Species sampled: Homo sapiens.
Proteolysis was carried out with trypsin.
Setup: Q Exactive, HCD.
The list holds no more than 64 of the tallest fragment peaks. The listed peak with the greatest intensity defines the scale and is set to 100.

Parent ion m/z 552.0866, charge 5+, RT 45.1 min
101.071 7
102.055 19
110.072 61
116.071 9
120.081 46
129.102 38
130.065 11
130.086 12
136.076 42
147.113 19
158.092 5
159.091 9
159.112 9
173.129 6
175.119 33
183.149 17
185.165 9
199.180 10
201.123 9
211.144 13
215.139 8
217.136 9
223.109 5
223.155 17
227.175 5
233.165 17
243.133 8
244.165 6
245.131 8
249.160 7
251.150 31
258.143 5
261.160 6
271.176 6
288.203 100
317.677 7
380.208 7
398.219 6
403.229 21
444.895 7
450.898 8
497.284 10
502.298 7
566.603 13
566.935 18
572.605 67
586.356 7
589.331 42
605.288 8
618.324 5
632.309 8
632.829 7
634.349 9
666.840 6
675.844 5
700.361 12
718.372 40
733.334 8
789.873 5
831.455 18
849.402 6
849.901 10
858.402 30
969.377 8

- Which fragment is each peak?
  102.055 imm E, 110.072 imm H, 120.081 imm F, 136.076 imm Y, 158.092 y1-NH3, 175.119 y1, 183.149 internal PL-CO, 199.180 internal LL-CO, 211.144 internal PL, 215.139 internal LE-CO, 223.155 a2, 227.175 internal LL, 233.165 internal LF-CO, 243.133 internal LE, 251.150 b2, 261.160 internal LF, 271.176 y2-NH3, 288.203 y2, 317.677 b5 2+, 380.208 b3-H2O, 398.219 b3, 403.229 y3, 450.898 b12 3+, 497.284 b4, 502.298 y4, 572.605 b15 3+, 589.331 y5, 634.349 b5, 666.840 b12-H2O 2+, 675.844 b12 2+, 700.361 y6-H2O, 718.372 y6, 831.455 y7, 849.402 b15-H2O 2+, 849.901 b15-H2O 2+ iso1, 858.402 b15 2+

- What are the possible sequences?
  HLFVHIGHANHSYSDPLLESVDIR (very strong)

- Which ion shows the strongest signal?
  m/z 288.203: y2, the last 2 residues (IR), charge 1+.

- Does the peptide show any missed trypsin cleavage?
  No missed cleavages.

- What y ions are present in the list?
  y1, y2, y3, y4, y5, y6 and y7.